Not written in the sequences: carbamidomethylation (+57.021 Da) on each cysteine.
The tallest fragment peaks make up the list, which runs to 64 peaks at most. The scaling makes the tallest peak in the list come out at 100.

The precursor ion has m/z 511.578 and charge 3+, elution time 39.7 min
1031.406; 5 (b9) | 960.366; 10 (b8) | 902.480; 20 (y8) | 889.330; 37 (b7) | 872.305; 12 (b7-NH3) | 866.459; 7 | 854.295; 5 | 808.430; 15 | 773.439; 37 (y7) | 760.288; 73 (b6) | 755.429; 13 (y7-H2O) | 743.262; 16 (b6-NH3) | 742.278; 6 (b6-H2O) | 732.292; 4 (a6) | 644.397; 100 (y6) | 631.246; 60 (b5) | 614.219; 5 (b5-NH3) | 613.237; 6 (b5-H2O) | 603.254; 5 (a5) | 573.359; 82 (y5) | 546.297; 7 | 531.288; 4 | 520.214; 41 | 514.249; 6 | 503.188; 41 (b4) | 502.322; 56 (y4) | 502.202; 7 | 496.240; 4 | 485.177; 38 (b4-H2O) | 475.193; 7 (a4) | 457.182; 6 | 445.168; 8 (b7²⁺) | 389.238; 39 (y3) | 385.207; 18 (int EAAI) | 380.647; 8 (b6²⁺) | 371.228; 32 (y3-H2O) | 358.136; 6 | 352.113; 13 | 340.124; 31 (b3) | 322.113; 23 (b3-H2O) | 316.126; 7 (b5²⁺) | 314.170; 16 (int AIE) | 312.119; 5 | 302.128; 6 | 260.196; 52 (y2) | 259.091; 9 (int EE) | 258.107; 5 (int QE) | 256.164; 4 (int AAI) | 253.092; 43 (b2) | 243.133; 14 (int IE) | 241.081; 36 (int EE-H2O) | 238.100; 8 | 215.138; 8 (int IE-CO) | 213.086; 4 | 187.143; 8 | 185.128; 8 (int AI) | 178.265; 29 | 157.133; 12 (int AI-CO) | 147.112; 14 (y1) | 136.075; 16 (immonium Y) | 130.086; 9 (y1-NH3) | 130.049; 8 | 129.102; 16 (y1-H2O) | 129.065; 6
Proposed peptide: DHSYQEEAAIELK [confident, 98%]
Modified residues: none; Molecular formula: C66H101N17O25; Share of listed intensity explained: 85%; Protein: Myelin-oligodendrocyte glycoprotein (MOG, A0A2I3LPA6); Residues: 131-143; Observed mass: 1531.712 Da; Order not fixed by the main ion series: D1-H2

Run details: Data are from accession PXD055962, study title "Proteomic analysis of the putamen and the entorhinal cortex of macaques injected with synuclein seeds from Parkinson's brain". Sample details: organism: Papio (baboon). Protease for the digest: trypsin. The instrument in this experiment was Orbitrap Fusion Lumos; ions were fragmented by HCD.